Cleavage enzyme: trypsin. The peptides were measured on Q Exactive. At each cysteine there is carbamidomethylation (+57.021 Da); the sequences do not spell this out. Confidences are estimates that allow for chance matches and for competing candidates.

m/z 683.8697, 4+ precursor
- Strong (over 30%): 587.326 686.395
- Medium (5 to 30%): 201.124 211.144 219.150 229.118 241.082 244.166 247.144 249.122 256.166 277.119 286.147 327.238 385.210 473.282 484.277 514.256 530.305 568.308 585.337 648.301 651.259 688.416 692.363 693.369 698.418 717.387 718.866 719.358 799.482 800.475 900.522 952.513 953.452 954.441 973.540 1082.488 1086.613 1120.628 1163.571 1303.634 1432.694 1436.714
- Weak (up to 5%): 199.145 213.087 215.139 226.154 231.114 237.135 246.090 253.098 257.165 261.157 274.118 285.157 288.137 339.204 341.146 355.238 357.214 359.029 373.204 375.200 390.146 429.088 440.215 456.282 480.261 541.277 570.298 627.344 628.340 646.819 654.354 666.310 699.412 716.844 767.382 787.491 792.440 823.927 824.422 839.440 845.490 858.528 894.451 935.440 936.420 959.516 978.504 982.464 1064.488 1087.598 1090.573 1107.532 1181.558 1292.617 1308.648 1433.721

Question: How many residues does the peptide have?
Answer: 25 residues long.

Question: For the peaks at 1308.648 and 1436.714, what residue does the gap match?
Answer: Observed 128.066, residue mass 128.059, matched to glutamine (Q).

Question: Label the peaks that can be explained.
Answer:
* 473.28 = y4+
* 530.31 = y5+
* 587.33 = y6+
* 686.40 = y7+
* 799.48 = y8+
* 900.52 = y9+
* 1086.61 = y10+
* 256.17 = b3+
* 355.24 = b4+
* 484.28 = b5+
* 824.42 = b8+
* 1308.65 = b12+
* 1436.71 = b13+
* 718.87 = b13++
* 767.38 = b14++
* 823.93 = b15++
* 286.15 = y2-NH3+
* 570.30 = y6-NH3+
* 327.24 = a4+
* 456.28 = a5+
* 199.15 = internal VV
* 201.12 = internal VE-CO
* 211.14 = internal PL
* 215.14 = internal TL
* 229.12 = internal VE
* 231.11 = internal TF-H2O
* 237.14 = internal VH
* 249.12 = internal TF
* 285.16 = internal GGGL
* 288.14 = internal WT
* 339.20 = internal QPL
* 341.15 = internal EPN
* 385.21 = internal GVVE
* 440.22 = internal VEPN

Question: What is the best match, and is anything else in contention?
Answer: VGVVEPNEVHTFQPLWTLVGGGLQR [very high]